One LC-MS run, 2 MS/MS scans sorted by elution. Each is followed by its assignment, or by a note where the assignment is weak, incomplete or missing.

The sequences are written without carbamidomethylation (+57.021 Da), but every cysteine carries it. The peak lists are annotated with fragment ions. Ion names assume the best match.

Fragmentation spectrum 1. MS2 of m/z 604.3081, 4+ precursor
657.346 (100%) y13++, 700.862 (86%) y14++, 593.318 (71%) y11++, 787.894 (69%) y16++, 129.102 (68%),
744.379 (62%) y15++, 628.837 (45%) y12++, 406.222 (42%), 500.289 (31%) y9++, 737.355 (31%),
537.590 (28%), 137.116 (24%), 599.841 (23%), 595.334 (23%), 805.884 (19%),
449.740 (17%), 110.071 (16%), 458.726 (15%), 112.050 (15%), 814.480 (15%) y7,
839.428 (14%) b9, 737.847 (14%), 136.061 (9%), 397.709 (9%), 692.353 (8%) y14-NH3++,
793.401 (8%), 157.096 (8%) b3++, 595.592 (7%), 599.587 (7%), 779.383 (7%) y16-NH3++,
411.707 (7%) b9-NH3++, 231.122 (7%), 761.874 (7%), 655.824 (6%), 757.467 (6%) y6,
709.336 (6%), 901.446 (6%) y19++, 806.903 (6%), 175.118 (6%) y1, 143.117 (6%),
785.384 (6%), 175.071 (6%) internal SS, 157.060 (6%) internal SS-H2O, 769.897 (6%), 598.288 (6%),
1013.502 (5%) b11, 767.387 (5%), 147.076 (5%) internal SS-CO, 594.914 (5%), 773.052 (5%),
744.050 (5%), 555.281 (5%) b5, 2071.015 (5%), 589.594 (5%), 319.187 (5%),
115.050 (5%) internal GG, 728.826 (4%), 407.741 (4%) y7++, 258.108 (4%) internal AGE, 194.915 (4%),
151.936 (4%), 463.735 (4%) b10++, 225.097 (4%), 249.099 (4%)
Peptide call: PSKNQGGGLSSSGAGEGQGPKKQTR selected as M+1, probability 90%
Modifications: none
Intensity explained: 55%
Protein match: Bifunctional glutamate/proline--tRNA ligase (EPRS1, P07814)
Residues: 989-1013
Species: Homo sapiens
Neutral mass: 2413.203 Da (M+1 peak)

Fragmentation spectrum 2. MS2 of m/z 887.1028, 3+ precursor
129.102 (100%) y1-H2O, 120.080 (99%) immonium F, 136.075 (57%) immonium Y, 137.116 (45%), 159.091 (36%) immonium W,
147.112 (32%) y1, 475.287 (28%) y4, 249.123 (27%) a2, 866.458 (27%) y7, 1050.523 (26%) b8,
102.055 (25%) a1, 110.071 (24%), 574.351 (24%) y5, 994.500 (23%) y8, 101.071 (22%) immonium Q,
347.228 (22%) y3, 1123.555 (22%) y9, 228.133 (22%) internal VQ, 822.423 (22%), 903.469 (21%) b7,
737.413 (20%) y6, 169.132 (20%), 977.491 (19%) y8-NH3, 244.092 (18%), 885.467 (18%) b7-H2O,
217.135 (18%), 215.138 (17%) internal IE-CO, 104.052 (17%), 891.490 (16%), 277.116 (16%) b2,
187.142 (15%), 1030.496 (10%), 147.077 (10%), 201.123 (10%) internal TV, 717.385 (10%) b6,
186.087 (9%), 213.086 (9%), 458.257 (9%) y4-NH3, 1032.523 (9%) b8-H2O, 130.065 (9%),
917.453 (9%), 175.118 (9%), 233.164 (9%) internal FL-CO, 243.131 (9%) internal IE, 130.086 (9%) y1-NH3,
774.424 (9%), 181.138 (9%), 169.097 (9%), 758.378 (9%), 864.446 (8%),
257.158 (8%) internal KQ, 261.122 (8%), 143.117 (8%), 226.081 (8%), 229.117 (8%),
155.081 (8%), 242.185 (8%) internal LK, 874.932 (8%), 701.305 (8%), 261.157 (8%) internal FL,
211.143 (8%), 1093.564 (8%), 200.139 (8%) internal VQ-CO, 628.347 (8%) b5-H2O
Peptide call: EFLKQAWFIEN(deam)EEQEYVQTVK, probability 50%; EFLKQAWFIENEEQEYVQTVK selected as M+1, probability 50%
Protein match: Annexin A1 (ANXA1, P04083)
Residues: 6-26
Species: Homo sapiens
Neutral mass: 2658.287 Da

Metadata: The sample derives from Homo sapiens. Recorded for this sample: material: cell lysate; method: SILAC, Q Exactive; silac pair: MCF-10A vs MCF-7. Precursor fragmentation: HCD.